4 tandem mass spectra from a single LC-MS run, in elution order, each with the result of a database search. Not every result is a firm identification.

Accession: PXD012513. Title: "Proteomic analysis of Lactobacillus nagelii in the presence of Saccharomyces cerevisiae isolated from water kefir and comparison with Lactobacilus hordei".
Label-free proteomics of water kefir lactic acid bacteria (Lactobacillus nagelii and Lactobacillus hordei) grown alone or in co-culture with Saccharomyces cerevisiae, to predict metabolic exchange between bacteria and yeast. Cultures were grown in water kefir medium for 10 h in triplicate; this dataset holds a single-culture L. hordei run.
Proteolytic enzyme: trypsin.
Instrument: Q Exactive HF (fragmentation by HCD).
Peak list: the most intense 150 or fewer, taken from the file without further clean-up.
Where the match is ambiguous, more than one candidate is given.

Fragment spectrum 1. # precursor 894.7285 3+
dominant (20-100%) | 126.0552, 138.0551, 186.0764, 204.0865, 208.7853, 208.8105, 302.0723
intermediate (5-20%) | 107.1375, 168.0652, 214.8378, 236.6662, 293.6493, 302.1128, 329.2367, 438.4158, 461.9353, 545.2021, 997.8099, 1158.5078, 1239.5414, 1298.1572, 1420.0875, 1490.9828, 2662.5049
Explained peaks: no assignments
Peptide: unknown
Observed mass: 2681.164 Da

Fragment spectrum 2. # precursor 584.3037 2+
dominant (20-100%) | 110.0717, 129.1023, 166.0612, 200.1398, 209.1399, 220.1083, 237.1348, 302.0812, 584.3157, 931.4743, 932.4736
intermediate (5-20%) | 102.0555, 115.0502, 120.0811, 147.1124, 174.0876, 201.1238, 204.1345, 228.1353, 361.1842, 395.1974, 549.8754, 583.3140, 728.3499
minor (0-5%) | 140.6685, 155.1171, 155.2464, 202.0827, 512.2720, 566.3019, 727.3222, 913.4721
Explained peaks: 147.1124 (y1) | 204.1345 (y2) | 931.4743 (y9) | 237.1348 (b2) | 129.1023 (y1-H2O) | 913.4721 (y9-H2O) | 209.1399 (a2) | 512.2720 (int. PLTEA) | 102.0555 (imm E) | 110.0717 (imm H) | 932.4736 (y9 M+1)
Peptide: VHPLTEATDGK [70%]
Observed mass: 1166.593 Da

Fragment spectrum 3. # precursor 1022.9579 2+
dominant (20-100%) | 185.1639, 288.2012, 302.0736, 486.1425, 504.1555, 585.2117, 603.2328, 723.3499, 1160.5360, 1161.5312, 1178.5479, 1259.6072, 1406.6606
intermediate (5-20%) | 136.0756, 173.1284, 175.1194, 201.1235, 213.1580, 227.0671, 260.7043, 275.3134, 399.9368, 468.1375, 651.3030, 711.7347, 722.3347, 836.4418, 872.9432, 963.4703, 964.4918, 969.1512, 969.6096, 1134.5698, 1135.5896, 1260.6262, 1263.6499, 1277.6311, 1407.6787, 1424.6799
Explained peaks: no assignments
Peptide: not identified
Observed mass: 2043.901 Da

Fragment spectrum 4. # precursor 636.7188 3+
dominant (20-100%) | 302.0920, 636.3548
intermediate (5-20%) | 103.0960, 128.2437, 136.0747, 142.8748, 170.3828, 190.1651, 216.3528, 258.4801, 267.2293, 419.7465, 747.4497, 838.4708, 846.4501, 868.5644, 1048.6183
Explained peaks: 838.4708 (y8) | 419.7465 (y8++) | 1048.6183 (y10) | 747.4497 (b7)
Peptide: VHGILVQLPLPPQINAAK [60%]
Observed mass: 1907.135 Da